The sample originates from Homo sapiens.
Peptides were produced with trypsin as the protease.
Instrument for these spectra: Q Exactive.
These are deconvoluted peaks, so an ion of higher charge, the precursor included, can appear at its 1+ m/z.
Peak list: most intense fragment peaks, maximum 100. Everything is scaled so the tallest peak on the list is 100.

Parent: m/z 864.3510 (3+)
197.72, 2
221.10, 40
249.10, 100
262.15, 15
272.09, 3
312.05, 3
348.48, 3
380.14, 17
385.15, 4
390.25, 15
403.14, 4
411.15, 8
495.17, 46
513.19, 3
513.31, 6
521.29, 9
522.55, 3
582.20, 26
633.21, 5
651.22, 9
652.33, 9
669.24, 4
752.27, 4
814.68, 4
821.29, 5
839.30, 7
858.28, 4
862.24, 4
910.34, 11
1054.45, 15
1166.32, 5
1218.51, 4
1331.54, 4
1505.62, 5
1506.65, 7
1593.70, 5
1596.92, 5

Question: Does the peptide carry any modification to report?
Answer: Yes, cyclisation to pyroglutamate on the N-terminus and carbamidomethylation on C16.

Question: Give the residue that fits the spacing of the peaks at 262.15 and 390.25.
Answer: The residue mass of lysine (K) is 128.09, which matches the gap of 128.10.

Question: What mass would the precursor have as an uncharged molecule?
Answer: Taking the proton mass 1.00728 off the m/z and then multiplying by 3 gives 2590.031 Da.

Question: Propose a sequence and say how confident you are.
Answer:
  (pyro)-QHMDSSTSAASSSNYC(cam)NQMMKSR [very high, 99%]

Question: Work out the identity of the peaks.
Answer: 221.10 = a2, 249.10 = b2, 262.15 = y2, 380.14 = b3, 390.25 = y3, 403.14 = internal C(cam)NQ, 495.17 = b4, 521.29 = y4, 582.20 = b5, 651.22 = b6-H2O, 652.33 = y5, 669.24 = b6, 752.27 = b7-H2O, 839.30 = b8-H2O, 910.34 = b9-H2O, 1054.45 = y8, 1331.54 = y10, 1505.62 = y12

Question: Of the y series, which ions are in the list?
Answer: y2, y3, y4, y5, y8, y10 and y12.

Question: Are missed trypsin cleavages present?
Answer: 1 found, after K21.

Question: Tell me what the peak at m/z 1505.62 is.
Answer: The identity of the m/z 1505.62 peak is y12: the last 12 residues (SSNYCNQMMKSR), charge 1+.